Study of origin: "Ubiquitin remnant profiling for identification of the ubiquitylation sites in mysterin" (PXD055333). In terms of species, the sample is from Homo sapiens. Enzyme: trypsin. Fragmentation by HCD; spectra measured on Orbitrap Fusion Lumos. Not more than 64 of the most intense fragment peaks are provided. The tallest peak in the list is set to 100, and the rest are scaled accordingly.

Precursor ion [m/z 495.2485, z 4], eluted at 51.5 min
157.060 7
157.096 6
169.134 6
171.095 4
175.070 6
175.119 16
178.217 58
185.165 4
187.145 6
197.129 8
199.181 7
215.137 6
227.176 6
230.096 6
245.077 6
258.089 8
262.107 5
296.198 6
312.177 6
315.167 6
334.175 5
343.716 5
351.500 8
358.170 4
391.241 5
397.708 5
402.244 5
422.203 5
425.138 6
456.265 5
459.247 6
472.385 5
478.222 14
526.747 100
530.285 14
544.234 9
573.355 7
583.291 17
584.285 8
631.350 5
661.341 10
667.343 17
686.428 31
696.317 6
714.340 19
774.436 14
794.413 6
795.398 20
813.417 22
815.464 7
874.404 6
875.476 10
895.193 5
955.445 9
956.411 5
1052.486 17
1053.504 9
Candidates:
- GK[GG]DELGVLPC[Carbamidomethyl]QHAFHR (confidence 99%)
Calculated mass: 1976.9639 Da | Error: +0.5 ppm | From protein: RING finger protein 122 (RNF122, Q9H9V4) | Residues: 102-117 | Organism: Homo sapiens | Order not shown by the fragments: G1-E4
Ion assignments: 157.096 is int. GV; 175.119 is y1; 230.096 is int. PC[Carbamidomethyl]-CO; 245.077 is int. DE; 258.089 is int. PC[Carbamidomethyl]; 312.177 is y2; 334.175 is y5++; 351.500 is y8+++; 358.170 is int. K[GG]D; 459.247 is y3; 478.222 is y7++; 526.747 is y8++; 530.285 is y4; 544.234 is b4; 583.291 is y9++; 661.341 is y11++; 667.343 is y5; 714.340 is b6; 795.398 is y6; 813.417 is b7; 955.445 is y7; 1052.486 is y8